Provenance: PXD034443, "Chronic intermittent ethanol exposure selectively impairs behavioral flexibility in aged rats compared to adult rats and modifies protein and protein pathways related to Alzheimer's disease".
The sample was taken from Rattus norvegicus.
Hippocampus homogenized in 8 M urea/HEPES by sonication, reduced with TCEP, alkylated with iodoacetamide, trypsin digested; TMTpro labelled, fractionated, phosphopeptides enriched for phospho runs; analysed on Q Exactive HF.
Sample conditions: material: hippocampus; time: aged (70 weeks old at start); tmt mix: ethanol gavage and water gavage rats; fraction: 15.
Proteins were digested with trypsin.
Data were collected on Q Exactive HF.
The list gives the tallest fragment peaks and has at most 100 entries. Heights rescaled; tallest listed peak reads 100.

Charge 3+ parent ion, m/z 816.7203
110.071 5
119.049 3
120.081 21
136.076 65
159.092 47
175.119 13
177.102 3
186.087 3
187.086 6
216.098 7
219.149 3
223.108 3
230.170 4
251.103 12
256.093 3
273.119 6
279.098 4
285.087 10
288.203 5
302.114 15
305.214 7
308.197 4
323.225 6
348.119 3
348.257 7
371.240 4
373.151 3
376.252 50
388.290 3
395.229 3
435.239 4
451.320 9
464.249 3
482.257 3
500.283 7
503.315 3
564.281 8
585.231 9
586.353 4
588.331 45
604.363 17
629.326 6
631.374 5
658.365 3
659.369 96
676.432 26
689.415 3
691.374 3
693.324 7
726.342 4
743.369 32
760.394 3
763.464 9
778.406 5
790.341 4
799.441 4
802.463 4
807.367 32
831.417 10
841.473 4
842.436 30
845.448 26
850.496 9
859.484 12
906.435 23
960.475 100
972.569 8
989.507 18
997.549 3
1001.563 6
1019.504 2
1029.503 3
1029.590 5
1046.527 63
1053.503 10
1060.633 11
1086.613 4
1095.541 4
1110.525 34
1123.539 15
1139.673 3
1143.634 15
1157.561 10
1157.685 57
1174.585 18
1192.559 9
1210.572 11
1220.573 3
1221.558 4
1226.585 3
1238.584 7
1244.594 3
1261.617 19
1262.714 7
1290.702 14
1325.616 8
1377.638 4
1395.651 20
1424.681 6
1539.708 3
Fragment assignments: [(175.119, "y1"), (288.203, "y2"), (435.239, "y3"), (564.281, "y4"), (693.324, "y5"), (807.367, "y6"), (906.435, "y7"), (1053.503, "y8"), (1110.525, "y9"), (1238.584, "y10"), (1325.616, "y11"), (376.252, "b1"), (588.331, "b3"), (659.369, "b4"), (845.448, "b5"), (960.475, "b6"), (1123.539, "b7"), (1210.572, "b8"), (1395.651, "b10"), (371.240, "y3-CH4SO"), (500.283, "y4-CH4SO"), (629.326, "y5-CH4SO"), (743.369, "y6-CH4SO"), (790.341, "y6-NH3"), (842.436, "y7-CH4SO"), (989.507, "y8-CH4SO"), (1046.527, "y9-CH4SO"), (1174.585, "y10-CH4SO"), (1220.573, "y10-H2O"), (1221.558, "y10-NH3"), (1261.617, "y11-CH4SO"), (1424.681, "y12-CH4SO"), (1539.708, "y13-CH4SO"), (1192.559, "b8-H2O"), (1377.638, "b10-H2O"), (348.257, "a1"), (631.374, "a4"), (1095.541, "a7"), (186.087, "internal-QG"), (216.098, "internal-SQ"), (223.108, "internal-YS-CO"), (251.103, "internal-YS"), (273.119, "internal-SQG"), (279.098, "internal-DY"), (302.114, "internal-WD"), (373.151, "internal-DAW"), (585.231, "internal-PDAWD"), (120.081, "imm F"), (136.076, "imm Y"), (159.092, "imm W"), (305.214, "intact tag")]
Best hit: [TMTpro]-APDAWDYSQGFVNEEM[Oxidation]IR
Match probability: 99%
Chemical formula: C102[13C]7H159N25[15N]2O35S
Calculated mass: 2447.1388 Da
Mass error: +0.1 ppm
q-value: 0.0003
From protein: NADH-cytochrome b5 reductase 3 (Cyb5r3, P20070)
Position in protein: 242-259
Protein's organism: Rattus norvegicus